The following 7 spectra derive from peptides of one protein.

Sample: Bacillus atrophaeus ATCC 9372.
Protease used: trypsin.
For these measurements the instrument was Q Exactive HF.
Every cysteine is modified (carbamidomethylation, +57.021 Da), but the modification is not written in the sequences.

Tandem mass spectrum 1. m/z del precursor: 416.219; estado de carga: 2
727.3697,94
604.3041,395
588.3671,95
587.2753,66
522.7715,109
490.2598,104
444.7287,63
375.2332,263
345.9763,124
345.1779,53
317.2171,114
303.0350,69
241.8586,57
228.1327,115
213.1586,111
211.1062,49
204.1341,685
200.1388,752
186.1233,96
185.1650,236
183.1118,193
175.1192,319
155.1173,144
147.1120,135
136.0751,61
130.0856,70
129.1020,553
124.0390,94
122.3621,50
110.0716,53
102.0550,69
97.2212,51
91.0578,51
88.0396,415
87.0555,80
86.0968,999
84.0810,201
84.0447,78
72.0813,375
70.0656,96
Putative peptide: NLNDSLR
How sure: very strong, 98%
Fragment ions: y1 175.1192 | y3 375.2332 | y4 490.2598 | y5 604.3041 | b2 228.1327 | y5-NH3 587.2753 | b2-NH3 211.1062 | a1 87.0555 | a2 200.1388 | imm. L/I 86.0968 | imm. D 88.0396

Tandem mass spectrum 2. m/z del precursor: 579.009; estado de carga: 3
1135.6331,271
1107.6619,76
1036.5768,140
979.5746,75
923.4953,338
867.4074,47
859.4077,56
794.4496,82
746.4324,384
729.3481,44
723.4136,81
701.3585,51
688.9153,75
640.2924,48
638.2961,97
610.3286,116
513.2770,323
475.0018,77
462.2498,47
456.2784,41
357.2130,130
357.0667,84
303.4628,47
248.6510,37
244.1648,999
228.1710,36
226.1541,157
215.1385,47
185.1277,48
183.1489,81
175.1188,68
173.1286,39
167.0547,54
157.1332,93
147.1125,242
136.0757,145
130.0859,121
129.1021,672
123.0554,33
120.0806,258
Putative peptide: RLQDPLAELVKIDPK
How sure: very strong, 99%
Fragment ions: y1 147.1125 | y2 244.1648 | b4 513.2770 | b5 610.3286 | b6 723.4136 | b7 794.4496 | b8 923.4953 | b8++ 462.2498 | b9 1036.5768 | b12++ 688.9153 | b13++ 746.4324 | y1-H2O 129.1021 | y1-NH3 130.0859 | y2-H2O 226.1541 | internal LA-CO 157.1332 | internal LA 185.1277 | internal VK 228.1710 | internal KID 357.2130 | internal VKID 456.2784

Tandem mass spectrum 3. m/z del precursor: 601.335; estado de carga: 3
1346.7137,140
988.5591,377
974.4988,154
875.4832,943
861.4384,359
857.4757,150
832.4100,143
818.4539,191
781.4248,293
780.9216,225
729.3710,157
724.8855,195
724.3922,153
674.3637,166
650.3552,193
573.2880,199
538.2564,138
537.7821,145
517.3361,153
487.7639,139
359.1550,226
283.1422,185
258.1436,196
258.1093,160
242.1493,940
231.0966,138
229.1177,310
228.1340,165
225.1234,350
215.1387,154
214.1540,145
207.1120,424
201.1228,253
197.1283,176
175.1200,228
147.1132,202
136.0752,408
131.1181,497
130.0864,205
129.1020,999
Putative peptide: LQLTTEQIGTAELKEK
How sure: very strong, 99%
Fragment ions: y1 147.1132 | y4 517.3361 | y7 818.4539 | y8 875.4832 | y9 988.5591 | y12 1346.7137 | y13++ 724.3922 | y14++ 780.9216 | b2 242.1493 | y1-H2O 129.1020 | y1-NH3 130.0864 | y2-H2O 258.1436 | y8-H2O 857.4757 | b2-NH3 225.1234 | a2 214.1540 | internal TEQ 359.1550 | y14++ M+1 781.4248

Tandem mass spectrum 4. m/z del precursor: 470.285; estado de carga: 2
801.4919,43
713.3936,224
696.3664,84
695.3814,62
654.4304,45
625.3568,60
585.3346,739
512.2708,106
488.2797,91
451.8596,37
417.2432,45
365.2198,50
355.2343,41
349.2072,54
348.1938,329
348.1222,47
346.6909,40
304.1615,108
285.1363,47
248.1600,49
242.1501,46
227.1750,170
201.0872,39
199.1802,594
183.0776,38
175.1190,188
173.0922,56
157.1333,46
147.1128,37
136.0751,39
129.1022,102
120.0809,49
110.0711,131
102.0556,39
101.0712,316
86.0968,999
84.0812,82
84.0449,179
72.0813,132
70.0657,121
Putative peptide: LIQPAIER
How sure: very strong, 99%
Fragment ions: y1 175.1190 | y2 304.1615 | y3 417.2432 | y4 488.2797 | y5 585.3346 | y6 713.3936 | b2 227.1750 | b3 355.2343 | y6-H2O 695.3814 | y6-NH3 696.3664 | y6-H2O++ 348.1938 | a2 199.1802 | internal IQ 242.1501 | imm. P 70.0657 | imm. E-H2O 84.0449 | imm. L/I 86.0968 | imm. Q 101.0712 | imm. E 102.0556

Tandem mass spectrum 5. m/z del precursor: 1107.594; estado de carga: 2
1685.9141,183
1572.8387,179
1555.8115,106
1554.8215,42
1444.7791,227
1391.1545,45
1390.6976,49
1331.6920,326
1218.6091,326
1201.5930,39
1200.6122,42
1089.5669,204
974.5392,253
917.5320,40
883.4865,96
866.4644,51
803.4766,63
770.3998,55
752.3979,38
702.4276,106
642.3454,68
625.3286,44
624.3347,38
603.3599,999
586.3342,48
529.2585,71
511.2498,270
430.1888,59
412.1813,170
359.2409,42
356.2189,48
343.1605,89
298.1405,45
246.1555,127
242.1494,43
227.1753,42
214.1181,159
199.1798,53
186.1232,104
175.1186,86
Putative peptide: NVESVIQLLEDGNTVPFIAR
How sure: very strong, 99%
Fragment ions: y1 175.1186 | y2 246.1555 | y3 359.2409 | y5 603.3599 | y6 702.4276 | y7 803.4766 | y9 974.5392 | y10 1089.5669 | y11 1218.6091 | y12 1331.6920 | y13 1444.7791 | y14 1572.8387 | y15 1685.9141 | b2 214.1181 | b3 343.1605 | b4 430.1888 | b5 529.2585 | b6 642.3454 | b7 770.3998 | b8 883.4865 | y5-NH3 586.3342 | y11-NH3 1201.5930 | y14-H2O 1554.8215 | y14-NH3 1555.8115 | b4-H2O 412.1813 | b5-H2O 511.2498 | b6-H2O 624.3347 | b7-H2O 752.3979 | b8-NH3 866.4644 | a2 186.1232 | internal LL-CO 199.1798 | internal LL 227.1753 | internal IQ 242.1494 | internal LLE 356.2189

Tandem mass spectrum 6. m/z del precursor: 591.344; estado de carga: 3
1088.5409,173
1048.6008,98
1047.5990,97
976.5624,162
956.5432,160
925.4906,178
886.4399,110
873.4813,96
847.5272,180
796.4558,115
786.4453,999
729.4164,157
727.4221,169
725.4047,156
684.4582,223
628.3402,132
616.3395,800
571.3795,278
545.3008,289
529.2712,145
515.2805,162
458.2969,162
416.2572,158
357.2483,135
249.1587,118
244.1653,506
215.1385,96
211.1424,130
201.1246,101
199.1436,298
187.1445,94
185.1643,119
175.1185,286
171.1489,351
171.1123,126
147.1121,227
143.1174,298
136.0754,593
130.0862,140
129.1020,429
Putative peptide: SKGLEPLAEYILTLPK
How sure: very strong, 99%
Fragment ions: y1 147.1121 | y2 244.1653 | y3 357.2483 | y4 458.2969 | y5 571.3795 | y6 684.4582 | y7 847.5272 | y8 976.5624 | y9 1047.5990 | b5 515.2805 | b7 725.4047 | b8 796.4558 | b9 925.4906 | b10 1088.5409 | y1-H2O 129.1020 | y1-NH3 130.0862 | imm. Y 136.0754 | y9 M+1 1048.6008

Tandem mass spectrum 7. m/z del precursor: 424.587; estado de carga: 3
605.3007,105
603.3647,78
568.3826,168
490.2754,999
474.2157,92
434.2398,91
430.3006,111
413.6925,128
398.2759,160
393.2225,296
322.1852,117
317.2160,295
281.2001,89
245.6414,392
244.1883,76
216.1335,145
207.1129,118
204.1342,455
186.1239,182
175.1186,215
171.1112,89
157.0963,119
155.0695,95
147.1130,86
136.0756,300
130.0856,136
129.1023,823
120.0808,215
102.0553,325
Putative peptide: GKIVLGVDPAFR
How sure: very strong, 99%
Fragment ions: y1 175.1186 | y2 322.1852 | y3 393.2225 | y4 490.2754 | y4++ 245.6414 | y5 605.3007 | b2 186.1239 | b4 398.2759 | b6 568.3826 | b3-H2O 281.2001 | internal GV-CO 129.1023 | internal GV 157.0963 | internal LG 171.1112 | imm. F 120.0808

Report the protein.
RNA helicase (BATR1942_21115, A0ABM5M4F1).

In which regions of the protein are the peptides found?
NVESVIQLLEDGNTVPFIAR (21-40), SKGLEPLAEYILTLPK (121-136), LIQPAIER (280-287), GKIVLGVDPAFR (320-331), RLQDPLAELVKIDPK (444-458), NLNDSLR (473-479), LQLTTEQIGTAELKEK (578-593).

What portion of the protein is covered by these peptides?
They account for 94 of the protein's 719 residues (13%).